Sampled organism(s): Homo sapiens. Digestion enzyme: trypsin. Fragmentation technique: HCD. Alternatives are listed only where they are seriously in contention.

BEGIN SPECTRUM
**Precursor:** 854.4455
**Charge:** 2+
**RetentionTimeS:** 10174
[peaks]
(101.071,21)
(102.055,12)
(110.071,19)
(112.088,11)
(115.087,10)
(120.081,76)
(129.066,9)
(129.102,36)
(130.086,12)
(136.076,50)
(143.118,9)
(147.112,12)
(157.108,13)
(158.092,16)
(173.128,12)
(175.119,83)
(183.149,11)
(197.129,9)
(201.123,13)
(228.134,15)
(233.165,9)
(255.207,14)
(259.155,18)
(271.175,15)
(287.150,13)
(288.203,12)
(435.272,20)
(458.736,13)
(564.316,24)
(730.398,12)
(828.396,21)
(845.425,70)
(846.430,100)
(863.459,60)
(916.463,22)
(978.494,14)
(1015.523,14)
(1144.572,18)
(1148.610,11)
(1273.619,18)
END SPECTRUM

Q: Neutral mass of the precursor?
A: 1706.876 Da, the result of (m/z minus 1.00728) times 2.

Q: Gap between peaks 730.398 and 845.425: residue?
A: The spacing comes out at 115.027. That corresponds to aspartate (D), residue mass 115.027.

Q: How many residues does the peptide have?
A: A total of 14 residues.

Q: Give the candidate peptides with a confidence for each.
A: {"RFQQAVDAVEEFLR": "99%"}

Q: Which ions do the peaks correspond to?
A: 101.071 immonium Q; 102.055 immonium E; 112.088 immonium R-NH3; 120.081 immonium F; 157.108 y1-H2O+; 158.092 y1-NH3+; 175.119 y1+; 271.175 y2-NH3+; 287.150 b2-NH3+; 288.203 y2+; 435.272 y3+; 458.736 b8++; 564.316 y4+; 730.398 b6+; 828.396 b7-NH3+; 845.425 b7+; 846.430 y7-NH3+; 863.459 y7+; 916.463 b8+; 978.494 y8+; 1015.523 b9+; 1144.572 b10+; 1148.610 y10+; 1273.619 b11+

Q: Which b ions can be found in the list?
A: b6, b7, b8, b9, b10 and b11.

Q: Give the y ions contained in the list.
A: y1, y2, y3, y4, y7, y8 and y10.